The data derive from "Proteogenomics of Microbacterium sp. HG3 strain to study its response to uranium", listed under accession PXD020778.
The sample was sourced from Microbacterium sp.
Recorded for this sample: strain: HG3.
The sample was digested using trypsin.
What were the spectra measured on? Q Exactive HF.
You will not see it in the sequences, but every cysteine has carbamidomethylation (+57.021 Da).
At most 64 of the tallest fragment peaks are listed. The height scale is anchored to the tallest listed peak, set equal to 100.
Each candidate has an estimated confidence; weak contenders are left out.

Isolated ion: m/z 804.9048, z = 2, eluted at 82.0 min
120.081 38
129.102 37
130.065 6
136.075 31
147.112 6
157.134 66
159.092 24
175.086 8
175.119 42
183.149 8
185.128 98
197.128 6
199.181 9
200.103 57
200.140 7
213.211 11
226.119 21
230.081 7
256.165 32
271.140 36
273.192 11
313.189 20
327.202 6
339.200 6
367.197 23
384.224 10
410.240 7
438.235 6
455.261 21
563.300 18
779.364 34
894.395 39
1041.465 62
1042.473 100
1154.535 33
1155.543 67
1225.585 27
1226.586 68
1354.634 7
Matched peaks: 175.12 [y1+] | 563.30 [y5+] | 779.36 [y7+] | 894.40 [y8+] | 1041.47 [y9+] | 1225.59 [y11+] | 185.13 [b2+] | 256.17 [b3+] | 384.22 [b4+] | 455.26 [b5+] | 367.20 [b4-NH3+] | 438.24 [b5-NH3+] | 157.13 [a2+] | 200.10 [AQ internal] | 271.14 [AQA internal] | 313.19 [LAQ internal] | 120.08 [F immonium]
ID: ALAQALFDSESAMVR (0.99)
Mods: none
Elemental formula: C69H113N19O23S
Error: -1.7 ppm
Backbone bonds with an ion: 9 of 14
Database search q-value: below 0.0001
Source protein: Chaperone protein ClpB (clpB_1, A0A4Y4B7Q1)
Position in protein: 625-639
Order not fixed by the main ion series: A1-L2, S9-E10, S11-V14